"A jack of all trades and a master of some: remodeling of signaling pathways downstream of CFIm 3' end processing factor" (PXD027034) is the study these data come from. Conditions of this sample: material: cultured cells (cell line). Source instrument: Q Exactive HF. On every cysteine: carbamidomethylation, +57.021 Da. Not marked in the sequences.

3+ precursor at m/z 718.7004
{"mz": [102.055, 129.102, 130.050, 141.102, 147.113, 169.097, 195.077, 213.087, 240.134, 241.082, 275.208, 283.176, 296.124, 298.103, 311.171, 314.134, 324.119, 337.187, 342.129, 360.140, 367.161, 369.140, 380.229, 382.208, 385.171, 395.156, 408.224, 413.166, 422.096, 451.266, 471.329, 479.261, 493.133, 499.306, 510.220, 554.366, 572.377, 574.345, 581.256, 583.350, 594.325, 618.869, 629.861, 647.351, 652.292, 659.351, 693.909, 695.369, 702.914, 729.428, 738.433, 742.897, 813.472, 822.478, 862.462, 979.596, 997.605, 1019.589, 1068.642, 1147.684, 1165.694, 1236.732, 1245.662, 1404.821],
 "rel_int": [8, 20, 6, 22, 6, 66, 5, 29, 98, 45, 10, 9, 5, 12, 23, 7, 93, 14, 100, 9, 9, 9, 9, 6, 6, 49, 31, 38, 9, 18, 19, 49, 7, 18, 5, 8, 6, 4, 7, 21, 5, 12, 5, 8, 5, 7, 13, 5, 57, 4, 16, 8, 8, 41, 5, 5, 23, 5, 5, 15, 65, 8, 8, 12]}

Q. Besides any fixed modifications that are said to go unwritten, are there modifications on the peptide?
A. Reportable modification: yes; acetylation on the N-terminus and phosphorylation on S1.

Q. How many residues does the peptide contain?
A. Peptide length = 21 residues.

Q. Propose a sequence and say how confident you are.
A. (ac)-S(ph)ETAPAAPAAPAPAEKTPVKK (90%) / (ac)-SET(ph)APAAPAAPAPAEKTPVKK (10%)

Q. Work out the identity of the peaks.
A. y1 (147.113), y2 (275.208), y4 (471.329), y5 (572.377), y9 (997.605), y9++ (499.306), y10 (1068.642), y11 (1165.694), y11++ (583.350), y12 (1236.732), y12++ (618.869), y14 (1404.821), y14++ (702.914), y15++ (738.433), y17++ (822.478), y1-H2O (129.102), y5-H2O (554.366), y9-H2O (979.596), y11-H2O (1147.684), y11-H2O++ (574.345), y14-H2O++ (693.909), y15-H2O++ (729.428), y17-H2O++ (813.472), b2-H3PO4 (241.082), b3-H3PO4 (342.129), b3-H2O (422.096), b4-H3PO4 (413.166), b4-H2O (493.133), b5-H3PO4 (510.220), b6-H3PO4 (581.256), b7-H3PO4 (652.292), internal AP-CO (141.102), internal AP (169.097), internal APA (240.134), internal APAA (311.171), internal PAAP (337.187), internal PAAPA (408.224), internal PAAPAA (479.261), internal PAPAEK (594.325), immonium E (102.055)